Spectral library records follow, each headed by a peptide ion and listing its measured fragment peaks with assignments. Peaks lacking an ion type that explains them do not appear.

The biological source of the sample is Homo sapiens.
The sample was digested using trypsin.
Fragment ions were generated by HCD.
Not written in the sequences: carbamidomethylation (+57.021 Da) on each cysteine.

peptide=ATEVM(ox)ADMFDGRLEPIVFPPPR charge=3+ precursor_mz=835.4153
120.0810 106 imm(F)
145.0972 116 a2
155.0815 363 b2-H2O
173.0921 180 b2
175.1194 90 y1
183.1489 129 int(PI-CO)
201.1232 93 int(EV-CO)
211.1439 161 int(PI)
213.0868 66 int(TE-H2O)
219.0800 88 int(M(ox)A)
229.1180 96 int(EV)
231.0979 91 int(TE)
247.1113 88 int(VM(ox))
284.1241 665 b3-H2O
302.1352 339 b3
310.2125 142 int(PIV)
334.1065 70 int(M(ox)AD)
373.2088 100 a4
383.1931 75 b4-H2O
401.2032 160 b4
449.2500 133 y4-NH3
456.2554 73 int(GRLE)
461.7794 105 y8²⁺
466.2773 660 y4
530.2234 81 b5-H2O
548.2350 67 b5
613.3456 394 y5
689.4036 754 y12²⁺
712.4155 337 y6
746.9213 189 y13²⁺
820.4515 281 y14²⁺
825.5042 70 y7
885.9711 705 y15²⁺
922.5511 659 y8
943.4838 669 y16²⁺
979.0035 999 y17²⁺
1020.5226 754 y18-CH4SO²⁺
1052.5227 788 y18²⁺
1070.0564 279 y19-CH4SO²⁺
1102.0541 257 y19²⁺
1134.5786 119 y20-CH4SO²⁺
1166.5731 141 y20²⁺
Confidence in the match: secure